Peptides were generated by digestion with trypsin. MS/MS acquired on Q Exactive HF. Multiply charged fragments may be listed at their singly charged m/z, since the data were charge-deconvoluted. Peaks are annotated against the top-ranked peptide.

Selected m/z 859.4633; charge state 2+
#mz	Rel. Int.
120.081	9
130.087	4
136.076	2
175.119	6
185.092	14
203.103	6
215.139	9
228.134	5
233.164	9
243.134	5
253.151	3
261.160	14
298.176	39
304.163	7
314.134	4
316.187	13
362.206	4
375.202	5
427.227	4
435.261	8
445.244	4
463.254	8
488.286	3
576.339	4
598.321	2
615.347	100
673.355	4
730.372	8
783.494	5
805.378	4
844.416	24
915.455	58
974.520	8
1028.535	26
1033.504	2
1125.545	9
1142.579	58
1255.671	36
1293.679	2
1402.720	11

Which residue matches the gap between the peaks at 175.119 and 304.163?
The gap comes to 129.044. The residue that fits is glutamate (E), residue mass 129.043.

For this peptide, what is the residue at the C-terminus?
That is arginine (R).

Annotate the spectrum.
- 175.119: y1
- 304.163: y2
- 615.347: y5
- 730.372: y6
- 844.416: y7
- 915.455: y8
- 1028.535: y9
- 1142.579: y10
- 1255.671: y11
- 1402.720: y12
- 203.103: b2
- 316.187: b3
- 463.254: b4
- 576.339: b5
- 598.321: y5-NH3
- 1125.545: y10-NH3
- 185.092: b2-H2O
- 298.176: b3-H2O
- 445.244: b4-H2O
- 673.355: b6-NH3
- 435.261: a4
- 215.139: internal TL
- 228.134: internal LN
- 233.164: internal LF-CO
- 243.134: internal IE
- 261.160: internal LF
- 314.134: internal DPT
- 362.206: internal TLF
- 375.202: internal FLN
- 488.286: internal LFLN
- 120.081: F immonium

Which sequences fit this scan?
TTLFLNLANDPTIER, 99%

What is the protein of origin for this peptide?
Vacuolar proton pump subunit B (SMACR_06242, A0A8S8ZRD6), residues 232 to 246.